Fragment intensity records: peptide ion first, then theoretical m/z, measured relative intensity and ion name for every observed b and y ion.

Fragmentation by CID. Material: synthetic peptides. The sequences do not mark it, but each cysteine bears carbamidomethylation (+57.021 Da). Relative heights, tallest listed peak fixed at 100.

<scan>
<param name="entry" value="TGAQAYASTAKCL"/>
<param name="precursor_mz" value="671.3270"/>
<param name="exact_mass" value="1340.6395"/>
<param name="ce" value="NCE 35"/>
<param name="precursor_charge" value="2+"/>
<masses>230.114 292.133 340.176 358.172 420.228 429.209 457.226 491.265 492.745 525.764 556.774 592.312 605.780 620.803 663.310 679.344 750.342 851.389 913.445 922.427 984.482 1050.521 1112.541 1210.552</masses>
<heights>3 27 6 6 16 12 3 20 2 7 16 76 100 9 42 25 39 8 38 15 23 27 5 1</heights>
<label>"b(3)" "y(2)" "y(6)++" "b(4)" "y(3)" "b(5)" "y(8)++" "y(4)" "y(9)++" "b(11)++" "y(10)++" "y(5)" "b(12)++" "y(12)++" "b(7)" "y(6)" "b(8)" "b(9)" "y(8)" "b(10)" "y(9)" "b(11)" "y(10)" "b(12)"</label>
</scan>

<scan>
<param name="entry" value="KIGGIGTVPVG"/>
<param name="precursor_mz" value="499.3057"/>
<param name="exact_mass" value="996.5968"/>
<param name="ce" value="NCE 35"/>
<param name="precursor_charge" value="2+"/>
<masses>272.160 371.229 412.255 461.790 469.313 529.298 627.382 699.404 726.451 756.425</masses>
<heights>54 6 26 48 10 4 6 1 100 2</heights>
<label>"y(3)" "y(4)" "b(9)++" "b(10)++" "b(5)" "y(6)" "b(7)" "y(8)" "b(8)" "y(9)"</label>
</scan>

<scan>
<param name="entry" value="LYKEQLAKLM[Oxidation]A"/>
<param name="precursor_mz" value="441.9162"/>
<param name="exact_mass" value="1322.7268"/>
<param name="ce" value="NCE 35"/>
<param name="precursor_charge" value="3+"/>
<masses>239.638 275.157 277.155 331.699 350.174 388.221 405.250 423.740 478.269 524.297 534.292 544.329 549.307 605.829 617.847 662.351 919.492</masses>
<heights>1 1 9 3 2 6 1 3 9 75 2 1 33 100 13 15 2</heights>
<label>"y(4)++" "y(5)++" "b(2)" "y(6)++" "y(3)" "b(6)++" "b(3)" "b(7)++" "y(4)" "y(9)++" "b(4)" "b(9)++" "y(5)" "y(10)++" "b(10)++" "b(5)" "y(8)"</label>
</scan>

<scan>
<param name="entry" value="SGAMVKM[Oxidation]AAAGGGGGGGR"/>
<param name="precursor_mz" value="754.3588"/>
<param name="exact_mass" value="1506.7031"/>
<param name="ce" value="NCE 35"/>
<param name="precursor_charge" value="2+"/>
<masses>216.098 289.162 346.183 347.138 358.675 403.205 446.207 460.226 467.712 517.248 524.749 531.759 574.269 581.293 638.792 645.306 646.814 667.303 682.332 710.843 716.343 721.337 787.381 792.374 863.411 934.416 991.470 1048.491 1062.511 1105.513 1161.579 1162.534 1219.556 1292.620 1333.599</masses>
<heights>3 1 3 18 2 5 35 7 1 18 2 27 66 20 1 55 26 2 9 4 51 17 65 11 14 100 5 3 56 2 9 8 1 2 1</heights>
<label>"b(3)" "y(3)" "y(4)" "b(4)" "y(10)++" "y(5)" "b(5)" "y(6)" "y(12)++" "y(7)" "b(12)++" "y(13)++" "y(8)" "y(14)++" "b(16)++" "y(9)" "y(15)++" "b(17)++" "y(16)++" "y(17)++" "y(10)" "b(7)" "y(11)" "b(8)" "b(9)" "y(12)" "b(11)" "b(12)" "y(13)" "b(13)" "y(14)" "b(14)" "b(15)" "y(15)" "b(17)"</label>
</scan>

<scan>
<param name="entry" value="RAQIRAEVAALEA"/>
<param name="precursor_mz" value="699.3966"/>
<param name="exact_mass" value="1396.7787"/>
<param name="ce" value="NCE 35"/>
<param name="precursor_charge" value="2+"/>
<masses>228.146 356.204 413.238 462.772 469.288 474.256 498.291 533.809 573.324 585.828 590.352 621.346 625.389 654.873 825.469 929.505 1042.589 1066.612 1170.648 1241.685</masses>
<heights>2 1 15 6 3 1 7 22 3 2 29 5 5 100 1 2 2 1 2 6</heights>
<label>"b(2)" "b(3)" "b(7)++" "b(8)++" "b(4)" "y(5)" "b(9)++" "b(10)++" "y(6)" "y(11)++" "b(11)++" "y(12)++" "b(5)" "b(12)++" "b(7)" "y(9)" "y(10)" "b(10)" "y(11)" "y(12)"</label>
</scan>

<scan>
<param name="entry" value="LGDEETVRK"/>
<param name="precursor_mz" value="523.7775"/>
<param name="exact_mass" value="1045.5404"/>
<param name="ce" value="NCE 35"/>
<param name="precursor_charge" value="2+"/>
<masses>171.113 286.140 303.214 316.690 381.211 402.282 415.182 438.725 450.725 467.235 503.330 544.225 632.373 645.273 744.341 761.415 876.442 900.442 933.464</masses>
<heights>7 25 18 2 46 15 13 75 7 100 66 6 46 2 5 33 13 20 18</heights>
<label>"b(2)" "b(3)" "y(2)" "y(5)++" "y(6)++" "y(3)" "b(4)" "y(7)++" "b(8)++" "y(8)++" "y(4)" "b(5)" "y(5)" "b(6)" "b(7)" "y(6)" "y(7)" "b(8)" "y(8)"</label>
</scan>

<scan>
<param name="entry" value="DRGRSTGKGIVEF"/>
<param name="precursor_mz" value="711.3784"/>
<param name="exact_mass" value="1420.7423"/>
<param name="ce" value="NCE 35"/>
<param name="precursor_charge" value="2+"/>
<masses>429.731 485.258 507.281 514.783 547.304 564.303 572.290 628.839 653.865 673.338 692.398 730.359 749.419 937.499 1150.621</masses>
<heights>4 3 4 4 4 6 1 48 100 1 2 1 2 2 4</heights>
<label>"b(8)++" "b(4)" "y(4)" "b(10)++" "y(10)++" "y(5)" "b(5)" "b(12)++" "y(12)++" "b(6)" "y(6)" "b(7)" "y(7)" "y(9)" "y(11)"</label>
</scan>

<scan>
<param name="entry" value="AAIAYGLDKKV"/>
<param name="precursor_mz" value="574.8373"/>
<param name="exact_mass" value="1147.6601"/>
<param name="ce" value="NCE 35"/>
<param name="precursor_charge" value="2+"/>
<masses>246.181 256.166 301.697 327.203 330.208 374.276 411.740 447.258 452.250 489.303 490.266 503.800 516.298 539.319 547.287 602.387 659.409 660.372 775.398 822.472 893.509 903.493 1006.593 1031.588</masses>
<heights>24 31 8 25 1 86 13 25 30 16 29 100 36 30 33 8 67 41 61 80 63 31 9 7</heights>
<label>"y(2)" "b(3)" "y(5)++" "b(4)" "y(6)++" "y(3)" "y(7)++" "y(8)++" "b(9)++" "y(4)" "b(5)" "y(9)++" "b(10)++" "y(10)++" "b(6)" "y(5)" "y(6)" "b(7)" "b(8)" "y(7)" "y(8)" "b(9)" "y(9)" "b(10)"</label>
</scan>

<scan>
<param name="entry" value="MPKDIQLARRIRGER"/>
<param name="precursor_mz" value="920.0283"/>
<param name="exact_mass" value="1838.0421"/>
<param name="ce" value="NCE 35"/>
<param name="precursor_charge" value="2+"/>
<masses>361.183 630.368 661.890 684.421 739.940 741.934 768.451 786.469 805.982 826.449 832.972 854.508 897.486 1053.587 1209.688 1322.773 1478.874 1535.895 1664.938</masses>
<heights>4 2 1 29 14 6 59 4 4 1 100 6 4 4 2 3 5 4 12</heights>
<label>"y(3)" "y(5)" "b(11)++" "y(11)++" "b(12)++" "y(12)++" "b(13)++" "y(6)" "y(13)++" "b(7)" "b(14)++" "y(14)++" "b(8)" "b(9)" "b(10)" "b(11)" "b(12)" "b(13)" "b(14)"</label>
</scan>

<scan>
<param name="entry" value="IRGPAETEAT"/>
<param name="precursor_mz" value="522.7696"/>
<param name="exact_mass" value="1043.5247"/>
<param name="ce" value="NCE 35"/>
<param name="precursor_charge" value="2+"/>
<masses>191.103 270.192 363.201 421.193 427.722 463.241 495.304 624.346 725.394 775.347 854.437 925.474</masses>
<heights>5 4 2 5 16 100 5 15 7 4 24 13</heights>
<label>"y(2)" "b(2)" "b(7)++" "y(4)" "b(8)++" "b(9)++" "b(5)" "b(6)" "b(7)" "y(8)" "b(8)" "b(9)"</label>
</scan>

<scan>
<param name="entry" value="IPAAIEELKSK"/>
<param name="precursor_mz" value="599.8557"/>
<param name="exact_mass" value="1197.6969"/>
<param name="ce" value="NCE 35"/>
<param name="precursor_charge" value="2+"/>
<masses>211.144 234.145 282.181 353.218 362.240 423.750 459.269 466.302 475.324 483.287 494.787 526.803 543.314 604.366 724.388 733.409 837.472 846.493 917.530 965.567 988.567 1052.599 1085.620</masses>
<heights>6 9 3 12 12 3 9 8 11 14 8 9 100 8 9 20 9 18 14 12 23 9 5</heights>
<label>"b(2)" "y(2)" "b(3)" "b(4)" "y(3)" "y(7)++" "y(8)++" "b(5)" "y(4)" "b(9)++" "y(9)++" "b(10)++" "y(10)++" "y(5)" "b(7)" "y(6)" "b(8)" "y(7)" "y(8)" "b(9)" "y(9)" "b(10)" "y(10)"</label>
</scan>

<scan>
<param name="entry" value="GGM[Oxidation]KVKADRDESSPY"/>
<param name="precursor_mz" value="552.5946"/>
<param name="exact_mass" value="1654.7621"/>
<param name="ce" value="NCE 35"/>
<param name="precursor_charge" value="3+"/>
<masses>279.134 366.166 402.208 480.258 489.249 537.772 602.293 645.809 689.325</masses>
<heights>24 2 1 3 2 7 3 6 100</heights>
<label>"y(2)" "y(3)" "b(8)++" "b(9)++" "b(5)" "b(10)++" "b(11)++" "b(12)++" "b(13)++"</label>
</scan>

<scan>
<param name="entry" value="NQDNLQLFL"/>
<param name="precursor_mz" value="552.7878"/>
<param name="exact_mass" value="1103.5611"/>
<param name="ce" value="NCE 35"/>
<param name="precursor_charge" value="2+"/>
<masses>243.109 279.170 392.254 472.179 520.313 585.263 633.397 713.321 826.405 862.467 973.474</masses>
<heights>3 39 50 16 58 47 8 71 100 3 37</heights>
<label>"b(2)" "y(2)" "y(3)" "b(4)" "y(4)" "b(5)" "y(5)" "b(6)" "b(7)" "y(7)" "b(8)"</label>
</scan>